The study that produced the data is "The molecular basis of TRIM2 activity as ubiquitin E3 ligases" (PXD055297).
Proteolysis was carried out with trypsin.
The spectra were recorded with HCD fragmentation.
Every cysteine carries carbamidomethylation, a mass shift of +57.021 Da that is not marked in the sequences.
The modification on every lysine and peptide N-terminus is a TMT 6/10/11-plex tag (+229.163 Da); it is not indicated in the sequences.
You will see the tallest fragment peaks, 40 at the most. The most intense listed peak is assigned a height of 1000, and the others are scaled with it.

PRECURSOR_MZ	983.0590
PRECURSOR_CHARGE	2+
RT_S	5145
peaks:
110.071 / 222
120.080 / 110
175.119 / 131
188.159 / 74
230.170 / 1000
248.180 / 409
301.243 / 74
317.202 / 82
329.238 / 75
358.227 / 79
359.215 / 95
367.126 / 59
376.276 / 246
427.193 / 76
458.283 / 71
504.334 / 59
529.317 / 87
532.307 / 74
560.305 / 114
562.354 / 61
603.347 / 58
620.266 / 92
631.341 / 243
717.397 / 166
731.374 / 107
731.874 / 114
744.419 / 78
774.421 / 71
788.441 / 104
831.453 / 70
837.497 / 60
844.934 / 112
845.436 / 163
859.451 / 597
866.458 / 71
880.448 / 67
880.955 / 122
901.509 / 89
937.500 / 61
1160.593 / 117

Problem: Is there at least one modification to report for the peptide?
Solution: No reportable modification.

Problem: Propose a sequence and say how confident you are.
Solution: EVATSLAYLPEWK - 0.99

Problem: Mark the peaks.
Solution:
y1	376.276
y2	562.354
y4	788.441
b1	359.215
b2	458.283
b3	529.317
b5	717.397
b7	901.509
whole tag	230.170

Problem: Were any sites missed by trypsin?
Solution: Missed cleavages: none.

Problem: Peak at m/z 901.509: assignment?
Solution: The peak at m/z 901.509 is assigned to b7, which represents the first 7 residues (EVATSLA), charge 1+.